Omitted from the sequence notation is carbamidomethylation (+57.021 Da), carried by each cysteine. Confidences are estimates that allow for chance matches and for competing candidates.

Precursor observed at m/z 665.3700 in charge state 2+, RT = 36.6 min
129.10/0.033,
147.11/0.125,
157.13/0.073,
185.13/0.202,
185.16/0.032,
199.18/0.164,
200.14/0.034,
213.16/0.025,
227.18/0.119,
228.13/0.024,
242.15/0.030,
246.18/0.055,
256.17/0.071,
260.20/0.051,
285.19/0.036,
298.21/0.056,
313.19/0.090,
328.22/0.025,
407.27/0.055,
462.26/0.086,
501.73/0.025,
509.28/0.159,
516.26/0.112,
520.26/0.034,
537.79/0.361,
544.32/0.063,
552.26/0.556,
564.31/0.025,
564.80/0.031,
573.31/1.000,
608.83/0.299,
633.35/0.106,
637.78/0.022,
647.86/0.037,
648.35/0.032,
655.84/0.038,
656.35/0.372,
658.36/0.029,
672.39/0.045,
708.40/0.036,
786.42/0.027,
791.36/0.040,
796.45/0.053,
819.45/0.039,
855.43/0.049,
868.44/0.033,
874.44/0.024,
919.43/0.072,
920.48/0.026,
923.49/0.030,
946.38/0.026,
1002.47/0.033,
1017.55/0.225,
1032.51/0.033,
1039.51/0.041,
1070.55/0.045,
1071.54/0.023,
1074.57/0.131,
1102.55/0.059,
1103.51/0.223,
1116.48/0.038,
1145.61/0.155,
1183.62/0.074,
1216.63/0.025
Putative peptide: LAAGPTFQHFLK
How sure: 0.99
Modified residues: none
Monoisotopic mass: 1328.7241 Da
Precursor mass error: +1.0 ppm
Share of listed intensity explained: 55%
Observed mass: 1328.725 Da
Annotation: 129.10 -> y(1)-H2O, 147.11 -> y(1), 157.13 -> a(2), 185.13 -> b(2), 256.17 -> b(3), 260.20 -> y(2), 285.19 -> a(4), 313.19 -> b(4), 407.27 -> y(3), 509.28 -> y(8)^2, 537.79 -> y(9)^2, 544.32 -> y(4), 564.31 -> y(10)-H2O^2, 564.80 -> y(10)-H2O^2 iso1, 573.31 -> y(10)^2, 608.83 -> y(11)^2, 658.36 -> b(7), 672.39 -> y(5), 786.42 -> b(8), 819.45 -> y(6), 1017.55 -> y(8), 1070.55 -> b(10), 1074.57 -> y(9), 1145.61 -> y(10), 1183.62 -> b(11)

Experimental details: Experimental condition: run type: standard. Ion dissociation was performed by HCD. The peptides are synthetic standards.